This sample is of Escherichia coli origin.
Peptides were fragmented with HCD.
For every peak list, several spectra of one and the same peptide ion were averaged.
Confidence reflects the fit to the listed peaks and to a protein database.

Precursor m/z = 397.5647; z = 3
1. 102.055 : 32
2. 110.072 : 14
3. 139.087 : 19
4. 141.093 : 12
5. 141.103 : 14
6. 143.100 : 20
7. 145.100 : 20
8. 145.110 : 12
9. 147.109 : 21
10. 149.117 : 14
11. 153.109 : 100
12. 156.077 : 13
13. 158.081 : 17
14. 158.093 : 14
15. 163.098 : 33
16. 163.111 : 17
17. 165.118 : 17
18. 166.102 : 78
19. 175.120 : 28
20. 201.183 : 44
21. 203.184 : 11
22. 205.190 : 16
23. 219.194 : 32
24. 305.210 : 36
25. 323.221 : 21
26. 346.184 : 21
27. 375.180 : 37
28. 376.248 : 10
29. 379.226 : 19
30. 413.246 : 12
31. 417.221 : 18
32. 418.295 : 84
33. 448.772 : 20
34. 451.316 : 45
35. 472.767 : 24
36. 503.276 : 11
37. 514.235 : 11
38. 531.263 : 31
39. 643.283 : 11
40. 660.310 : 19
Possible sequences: {"[+304.2054]-IIENAGNR": "secure, 99%"}
Monoisotopic mass: 1189.6722 Da; Share of listed intensity explained: 30%; Protein: Bifunctional polymyxin resistance protein ArnA (arnA, P77398); Residues: 550-557; Species: Escherichia coli; Stretches of unproven order: G6-N7
Marked peaks: 175.120 = y1 +R; 346.184 = y3 +GN; 417.221 = y4 +A; 531.263 = y5 +N; 660.310 = y6 +E; 418.295 = b1 +[+304.2054]-I; 158.093 = y1-NH3; 514.235 = y5-NH3; 643.283 = y6-NH3; 102.055 = imm. E; 305.210 = tag ion